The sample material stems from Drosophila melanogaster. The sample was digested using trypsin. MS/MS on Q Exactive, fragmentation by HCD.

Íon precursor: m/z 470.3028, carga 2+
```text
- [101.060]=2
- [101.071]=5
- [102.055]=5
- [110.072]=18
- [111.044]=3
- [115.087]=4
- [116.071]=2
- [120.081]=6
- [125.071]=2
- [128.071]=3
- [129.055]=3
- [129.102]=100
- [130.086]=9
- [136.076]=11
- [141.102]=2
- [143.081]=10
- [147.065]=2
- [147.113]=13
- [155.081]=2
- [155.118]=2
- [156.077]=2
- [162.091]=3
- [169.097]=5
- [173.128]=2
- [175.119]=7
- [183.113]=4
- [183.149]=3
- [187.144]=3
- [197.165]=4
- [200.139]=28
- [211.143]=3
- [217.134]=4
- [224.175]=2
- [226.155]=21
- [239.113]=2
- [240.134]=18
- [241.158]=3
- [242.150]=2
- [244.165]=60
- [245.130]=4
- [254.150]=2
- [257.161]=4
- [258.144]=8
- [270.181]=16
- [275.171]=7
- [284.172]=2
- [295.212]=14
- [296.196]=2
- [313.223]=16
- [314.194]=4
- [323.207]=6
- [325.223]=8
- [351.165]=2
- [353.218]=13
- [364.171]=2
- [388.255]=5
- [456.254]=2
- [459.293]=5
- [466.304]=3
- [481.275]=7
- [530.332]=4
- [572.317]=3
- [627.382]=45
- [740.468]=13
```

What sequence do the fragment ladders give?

The precursor at m/z 470.3028, charge 2+, has a neutral mass of 938.591 Da.

y series, C-terminal end first, starting from the mass of water plus a proton (19.018):
y1 147.113: +128.095 = K
y2 275.171: +128.058 = Q
y3 388.255: +113.084 = L/I
y4 459.293: +71.038 = A
y5 530.332: +71.039 = A
y6 627.382: +97.050 = P
y7 740.468: +113.086 = L/I
Subtracting the last y ion from MH+: 199.13 = a gap that could be A + K

Take a proton (1.007) as the start and read the b series from the N-terminus:
b2 200.139: +199.132 = a gap that could be A + K
b3 313.223: +113.084 = L/I

The steps fix [199.132]LPAALQK, where a mass stands for residues that they leave open. Leu and Ile weigh the same, so both are written L.

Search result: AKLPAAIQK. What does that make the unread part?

199.132 = AK (calculated 199.132)
Calculated mass 938.591 Da; observed 938.591 Da.

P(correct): 0.99
Explained peaks: y(1)+ 147.11 | y(2)+ 275.17 | y(3)+ 388.26 | y(4)+ 459.29 | y(5)+ 530.33 | y(6)+ 627.38 | y(6)++ 314.19 | y(7)+ 740.47 | b(2)+ 200.14 | b(3)+ 313.22 | b(5)++ 241.16 | y(1)-H2O+ 129.10 | y(1)-NH3+ 130.09 | y(2)-H2O+ 257.16 | y(2)-NH3+ 258.14 | b(2)-NH3+ 183.11 | b(3)-H2O+ 295.21 | b(3)-NH3+ 296.20 | internal PAA 240.13 | internal LPAA 353.22 | internal PAAIQ 481.28 | Q immonium 101.07